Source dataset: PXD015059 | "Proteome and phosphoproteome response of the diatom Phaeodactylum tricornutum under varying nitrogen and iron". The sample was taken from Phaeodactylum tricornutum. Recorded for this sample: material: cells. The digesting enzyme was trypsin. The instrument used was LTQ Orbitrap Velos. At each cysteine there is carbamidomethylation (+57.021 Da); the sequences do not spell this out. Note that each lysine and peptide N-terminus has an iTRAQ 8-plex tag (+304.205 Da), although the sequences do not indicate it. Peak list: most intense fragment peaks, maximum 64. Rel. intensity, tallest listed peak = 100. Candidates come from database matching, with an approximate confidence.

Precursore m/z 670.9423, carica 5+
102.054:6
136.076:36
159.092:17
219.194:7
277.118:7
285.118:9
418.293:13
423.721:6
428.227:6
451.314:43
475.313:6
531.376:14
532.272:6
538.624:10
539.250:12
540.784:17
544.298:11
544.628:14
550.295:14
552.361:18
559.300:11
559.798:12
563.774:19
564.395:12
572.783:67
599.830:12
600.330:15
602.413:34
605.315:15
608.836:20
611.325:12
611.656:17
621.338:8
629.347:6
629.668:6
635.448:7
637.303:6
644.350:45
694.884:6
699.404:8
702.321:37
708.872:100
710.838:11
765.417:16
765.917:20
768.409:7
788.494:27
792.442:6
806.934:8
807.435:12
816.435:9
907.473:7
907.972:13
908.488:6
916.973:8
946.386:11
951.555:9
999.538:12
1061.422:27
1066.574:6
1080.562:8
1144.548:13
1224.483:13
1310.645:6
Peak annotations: 451.31 = y1, 552.36 = y2, 699.40 = y3, 423.72 = y4++, 1144.55 = y7, 572.78 = y7++, 637.30 = y8++, 710.84 = y9++, 559.30 = b7++, 608.84 = b8++, 644.35 = b9++, 708.87 = b10++, 765.42 = b11++, 1080.56 = y7-CH4SO, 540.78 = y7-CH4SO++, 563.77 = y7-H2O++, 702.32 = y9-NH3++, 550.30 = b7-H2O++, 599.83 = b8-H2O++, 600.33 = b8-NH3++, 806.93 = b12-H2O++, 807.44 = b12-NH3++, 907.47 = b14-H2O++, 907.97 = b14-NH3++, 277.12 = internal FE, 102.05 = imm(E), 559.80 = b7++ isotope, 765.92 = b11++ isotope
Top candidate: AFHENLTVAEITNSVFEPSNM(+15.99)M(+15.99)TK
Conf.: near certain
Alternative assignments: -
Modified residues: oxidation on M21 and oxidation on M22; Formula: C132[13C]14H232N36[15N]2O47S2; Theoretical neutral mass: 3349.6784 Da; Precursor mass error: -1.0 ppm; Explained intensity: 57%; Backbone bonds with an ion: 12 of 23; Organism: Phaeodactylum tricornutum; Neutral mass: 3349.675 Da; Stretches of unproven order: A1-T7, T12-V15, P18-N20